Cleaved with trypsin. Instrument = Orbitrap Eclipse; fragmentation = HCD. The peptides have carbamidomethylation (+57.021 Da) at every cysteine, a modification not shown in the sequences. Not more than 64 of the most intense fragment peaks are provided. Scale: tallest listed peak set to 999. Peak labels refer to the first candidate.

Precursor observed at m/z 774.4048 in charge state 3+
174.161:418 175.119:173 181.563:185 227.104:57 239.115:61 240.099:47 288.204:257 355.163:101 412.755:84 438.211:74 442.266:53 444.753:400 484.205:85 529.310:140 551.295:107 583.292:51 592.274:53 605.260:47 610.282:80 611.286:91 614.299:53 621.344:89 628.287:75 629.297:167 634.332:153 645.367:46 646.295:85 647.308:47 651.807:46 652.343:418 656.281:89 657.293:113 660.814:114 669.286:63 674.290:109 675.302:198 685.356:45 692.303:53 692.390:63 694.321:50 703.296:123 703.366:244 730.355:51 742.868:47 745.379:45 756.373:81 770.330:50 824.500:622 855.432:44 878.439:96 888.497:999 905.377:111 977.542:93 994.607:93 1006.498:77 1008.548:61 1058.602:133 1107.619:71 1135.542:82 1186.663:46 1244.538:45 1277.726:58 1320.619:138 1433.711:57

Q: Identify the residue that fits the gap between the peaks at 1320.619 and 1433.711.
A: The residue mass of leucine or isoleucine (L/I) is 113.084, which matches the gap of 113.092.

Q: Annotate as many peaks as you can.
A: 175.119 y1 +R; 288.204 y2 +I; 621.344 y5 +SM[Oxidation]V; 888.497 y7 +PK[Acetyl]; 444.753 y7^2; 1058.602 y9 +GI; 1186.663 y10 +Q; 239.115 b2 +TH; 438.211 b4 +AQ; 551.295 b5 +L; 652.343 b6 +T; 878.439 b8 +PE; 1006.498 b9 +Q; 1135.542 b10 +E; 1320.619 b12 +QG; 660.814 b12^2; 1433.711 b13 +I; 824.500 y7-64; 412.755 y7-64^2; 994.607 y9-64; 634.332 b6-18; 651.807 b12-18^2; 227.104 internal PE; 355.163 internal PEQ; 484.205 internal PEQE; 669.286 internal PEQEQG

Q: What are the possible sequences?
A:
  THAQLTPEQEQGIPK[Acetyl]SM[Oxidation]VIR (confidence 99%)

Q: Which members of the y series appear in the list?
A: y1, y2, y5, y7, y9 and y10.

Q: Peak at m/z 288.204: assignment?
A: Assignment for m/z 288.204: y2, i.e. the last 2 residues (IR), charge 1+.

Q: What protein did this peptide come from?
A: Ribosome biogenesis protein SSF1 (SSF1, P38789), residues 10 to 29.

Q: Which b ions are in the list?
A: b2, b4, b5, b6, b8, b9, b10, b12 and b13.